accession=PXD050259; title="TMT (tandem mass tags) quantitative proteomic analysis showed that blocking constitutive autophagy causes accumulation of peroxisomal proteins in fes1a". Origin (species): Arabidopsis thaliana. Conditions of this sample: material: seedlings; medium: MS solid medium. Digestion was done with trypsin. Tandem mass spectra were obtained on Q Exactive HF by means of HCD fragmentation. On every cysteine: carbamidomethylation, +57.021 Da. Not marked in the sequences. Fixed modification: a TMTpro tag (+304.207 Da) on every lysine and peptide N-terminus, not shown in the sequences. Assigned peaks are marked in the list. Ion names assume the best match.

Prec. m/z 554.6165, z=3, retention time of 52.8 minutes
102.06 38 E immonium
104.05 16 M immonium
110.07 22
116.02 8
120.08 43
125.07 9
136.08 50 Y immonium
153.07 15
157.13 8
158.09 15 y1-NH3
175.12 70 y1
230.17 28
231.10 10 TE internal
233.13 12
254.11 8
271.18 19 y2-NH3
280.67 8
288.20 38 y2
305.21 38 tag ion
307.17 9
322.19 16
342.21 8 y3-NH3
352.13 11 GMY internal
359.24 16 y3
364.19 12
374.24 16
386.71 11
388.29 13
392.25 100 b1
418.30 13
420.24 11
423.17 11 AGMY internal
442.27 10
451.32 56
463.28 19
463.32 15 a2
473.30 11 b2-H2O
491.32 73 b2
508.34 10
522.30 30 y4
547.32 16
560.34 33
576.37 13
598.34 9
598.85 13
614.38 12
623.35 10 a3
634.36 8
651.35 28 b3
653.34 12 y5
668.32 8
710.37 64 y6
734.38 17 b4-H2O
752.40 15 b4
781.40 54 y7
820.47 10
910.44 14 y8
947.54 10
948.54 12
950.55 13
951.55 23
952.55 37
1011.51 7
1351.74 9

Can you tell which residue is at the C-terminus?
R, that is, arginine.

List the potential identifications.
SVCTEAGMYAIR (high, 99%)

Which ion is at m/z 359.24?
The signal at m/z 359.24 corresponds to y3, namely the last 3 residues (AIR), charge 1+.